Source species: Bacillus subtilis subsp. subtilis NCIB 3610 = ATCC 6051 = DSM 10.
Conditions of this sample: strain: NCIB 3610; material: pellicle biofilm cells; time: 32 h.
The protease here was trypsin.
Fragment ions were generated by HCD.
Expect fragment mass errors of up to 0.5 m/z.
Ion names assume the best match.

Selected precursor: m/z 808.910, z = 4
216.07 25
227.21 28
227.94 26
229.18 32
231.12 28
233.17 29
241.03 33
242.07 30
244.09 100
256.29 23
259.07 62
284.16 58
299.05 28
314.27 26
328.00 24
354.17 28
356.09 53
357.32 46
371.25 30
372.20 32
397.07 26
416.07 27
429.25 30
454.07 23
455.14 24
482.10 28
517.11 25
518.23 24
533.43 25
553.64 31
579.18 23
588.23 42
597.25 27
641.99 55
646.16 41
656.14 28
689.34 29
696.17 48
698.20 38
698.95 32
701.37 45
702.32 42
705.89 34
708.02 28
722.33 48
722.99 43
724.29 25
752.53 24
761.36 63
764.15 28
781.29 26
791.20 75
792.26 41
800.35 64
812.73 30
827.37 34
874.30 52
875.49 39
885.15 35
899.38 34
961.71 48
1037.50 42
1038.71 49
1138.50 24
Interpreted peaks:
761.36 y7
874.30 y8
1037.50 y9
1138.50 y10
259.07 b2
372.20 b3
827.37 b14^2+
371.25 y3-18
241.03 b2-18
354.17 b3-18
231.12 a2
Possible sequences:
- EELPEEWKLDGLVDLINTTYLDEGALEK	90%
Molecular formula: C145H226N32O51
Monoisotopic mass: 3231.6075 Da
Intensity explained: 18%
From protein: Protein translocase subunit SecA (secA, P28366)
Residues: 646-673
Order not fixed by the main ion series: P4-D14, L15-T18, D22-K28